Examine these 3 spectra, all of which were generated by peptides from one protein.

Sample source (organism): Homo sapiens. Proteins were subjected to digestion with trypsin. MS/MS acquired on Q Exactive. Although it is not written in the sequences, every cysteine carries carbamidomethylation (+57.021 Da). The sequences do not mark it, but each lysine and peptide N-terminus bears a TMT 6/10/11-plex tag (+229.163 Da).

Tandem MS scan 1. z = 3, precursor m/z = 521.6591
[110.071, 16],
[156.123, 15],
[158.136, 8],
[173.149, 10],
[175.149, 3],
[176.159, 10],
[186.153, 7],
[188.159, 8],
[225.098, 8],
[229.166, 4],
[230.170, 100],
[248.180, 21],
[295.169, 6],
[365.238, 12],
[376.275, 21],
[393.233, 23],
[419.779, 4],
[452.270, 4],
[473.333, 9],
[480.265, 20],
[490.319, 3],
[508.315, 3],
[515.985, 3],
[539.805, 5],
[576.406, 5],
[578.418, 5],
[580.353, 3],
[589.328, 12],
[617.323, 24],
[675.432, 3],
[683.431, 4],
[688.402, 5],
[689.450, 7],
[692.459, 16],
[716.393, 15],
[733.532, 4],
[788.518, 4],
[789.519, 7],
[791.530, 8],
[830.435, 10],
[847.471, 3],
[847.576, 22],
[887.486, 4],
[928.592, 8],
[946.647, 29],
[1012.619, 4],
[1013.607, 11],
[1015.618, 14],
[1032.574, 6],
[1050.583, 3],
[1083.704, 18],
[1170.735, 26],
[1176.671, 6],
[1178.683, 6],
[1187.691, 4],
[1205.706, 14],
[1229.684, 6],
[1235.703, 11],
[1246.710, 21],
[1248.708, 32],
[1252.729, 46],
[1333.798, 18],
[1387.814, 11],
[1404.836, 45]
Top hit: YSHVNKK
Est. probability: 99%
Annotation:
230.170 → cleaved tag
946.647 → y4
1170.735 → y6
617.323 → b3
393.233 → b1
847.576 → y3
376.275 → y1
480.265 → b2
1083.704 → y5
110.071 → imm(H)
716.393 → b4
365.238 → a1
589.328 → a3
830.435 → b5
688.402 → a4
452.270 → a2
733.532 → y2
1187.691 → b6
515.985 → p-NH3+++

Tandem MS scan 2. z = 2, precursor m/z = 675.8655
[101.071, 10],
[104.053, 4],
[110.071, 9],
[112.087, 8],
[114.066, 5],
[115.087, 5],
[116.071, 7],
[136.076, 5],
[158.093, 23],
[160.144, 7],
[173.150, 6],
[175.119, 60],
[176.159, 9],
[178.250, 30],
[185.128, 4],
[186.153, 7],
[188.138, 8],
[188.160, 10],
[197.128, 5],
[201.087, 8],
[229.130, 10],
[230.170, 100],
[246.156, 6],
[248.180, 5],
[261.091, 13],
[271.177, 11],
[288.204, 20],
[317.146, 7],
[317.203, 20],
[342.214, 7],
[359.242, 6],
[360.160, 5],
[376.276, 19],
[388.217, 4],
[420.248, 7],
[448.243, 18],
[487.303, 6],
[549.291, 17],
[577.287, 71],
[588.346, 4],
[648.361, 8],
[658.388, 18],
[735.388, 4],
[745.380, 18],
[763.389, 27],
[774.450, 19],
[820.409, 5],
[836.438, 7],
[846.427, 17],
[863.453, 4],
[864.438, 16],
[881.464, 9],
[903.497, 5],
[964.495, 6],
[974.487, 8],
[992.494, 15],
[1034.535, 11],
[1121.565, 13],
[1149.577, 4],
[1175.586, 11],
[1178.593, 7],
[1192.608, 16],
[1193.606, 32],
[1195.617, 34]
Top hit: SMEVSTQLAR
Est. probability: 99%
Annotation:
230.170 → cleaved tag
577.287 → b3
175.119 → y1
763.389 → b5
158.093 → y1-NH3
317.203 → b1
774.450 → y7
448.243 → b2
745.380 → b5-H2O
549.291 → a3
846.427 → b6-H2O
864.438 → b6
992.494 → b7
261.091 → int(ME)
1034.535 → y9
229.130 → y2-NH3
101.071 → imm(Q)
974.487 → b7-H2O
112.087 → imm(R-NH3)
317.146 → int(STQ)
420.248 → a2
836.438 → a6
342.214 → y3-NH3
359.242 → y3
246.156 → y2
487.303 → y4
964.495 → a7
903.497 → y8
360.160 → int(MEV)
588.346 → y5
185.128 → int(LA)
735.388 → a5
104.053 → imm(M)

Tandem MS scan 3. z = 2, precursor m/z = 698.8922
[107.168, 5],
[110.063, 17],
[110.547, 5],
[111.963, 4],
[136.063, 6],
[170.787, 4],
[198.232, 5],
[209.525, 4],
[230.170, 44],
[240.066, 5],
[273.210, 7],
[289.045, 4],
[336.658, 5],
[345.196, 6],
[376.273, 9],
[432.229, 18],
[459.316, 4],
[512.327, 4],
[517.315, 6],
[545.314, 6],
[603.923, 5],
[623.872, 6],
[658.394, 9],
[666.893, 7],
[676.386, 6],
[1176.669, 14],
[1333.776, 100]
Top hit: DSILSEM[Oxidation]K
Est. probability: 99%
Annotation:
230.170 → cleaved tag
432.229 → b2
658.394 → b4
376.273 → y1
666.893 → p-CH4SO++
517.315 → a3
345.196 → b1
545.314 → b3

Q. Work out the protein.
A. Structural maintenance of chromosomes protein 3 (SMC3, Q9UQE7).

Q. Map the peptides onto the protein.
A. SMEVSTQLAR (635-644), DSILSEMK (733-740), YSHVNKK (979-985).

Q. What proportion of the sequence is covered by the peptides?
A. They cover 2% of the protein, 25 of its 1217 residues.